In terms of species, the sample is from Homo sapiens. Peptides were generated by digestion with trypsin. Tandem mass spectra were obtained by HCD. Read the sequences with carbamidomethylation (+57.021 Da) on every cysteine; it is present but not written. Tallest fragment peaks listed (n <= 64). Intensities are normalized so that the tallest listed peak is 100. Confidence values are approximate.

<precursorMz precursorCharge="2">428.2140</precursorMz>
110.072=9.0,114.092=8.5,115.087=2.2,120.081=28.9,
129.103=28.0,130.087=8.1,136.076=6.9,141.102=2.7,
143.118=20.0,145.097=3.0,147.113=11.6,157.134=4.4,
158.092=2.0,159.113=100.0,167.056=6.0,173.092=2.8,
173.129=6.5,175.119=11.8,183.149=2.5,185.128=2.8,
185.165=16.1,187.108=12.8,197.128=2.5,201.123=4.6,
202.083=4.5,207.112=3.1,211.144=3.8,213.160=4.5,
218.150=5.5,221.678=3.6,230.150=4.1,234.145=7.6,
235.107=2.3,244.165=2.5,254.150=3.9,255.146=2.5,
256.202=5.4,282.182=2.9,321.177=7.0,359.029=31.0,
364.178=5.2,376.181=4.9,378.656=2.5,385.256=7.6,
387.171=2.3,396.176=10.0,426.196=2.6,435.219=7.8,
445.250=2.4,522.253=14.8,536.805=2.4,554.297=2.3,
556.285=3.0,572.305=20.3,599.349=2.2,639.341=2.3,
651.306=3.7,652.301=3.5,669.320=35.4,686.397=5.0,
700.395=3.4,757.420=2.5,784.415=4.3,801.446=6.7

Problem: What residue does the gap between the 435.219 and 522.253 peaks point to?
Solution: The peaks are 87.034 apart, matching serine (S) with residue mass 87.032.

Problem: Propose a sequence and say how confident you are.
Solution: SVFSNSSK
Confidence in the match: very strong

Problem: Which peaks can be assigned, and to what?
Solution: a2+ = 159.113, y6+ = 669.320, imm(F) = 120.081, y1-H2O+ = 129.103, y5+ = 522.253, b2+ = 187.108, y1+ = 147.113, y1-NH3+ = 130.087, y4+ = 435.219, y2+ = 234.145, y3+ = 321.177, y7-NH3++ = 376.181, internal SN = 202.083, y6-H2O+ = 651.306, y6-NH3+ = 652.301, internal FS-CO = 207.112, internal FS = 235.107

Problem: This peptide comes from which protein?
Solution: Flavin-containing monooxygenase 3 (FMO3, P31513), residues 57 to 64.

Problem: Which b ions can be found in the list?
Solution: b2.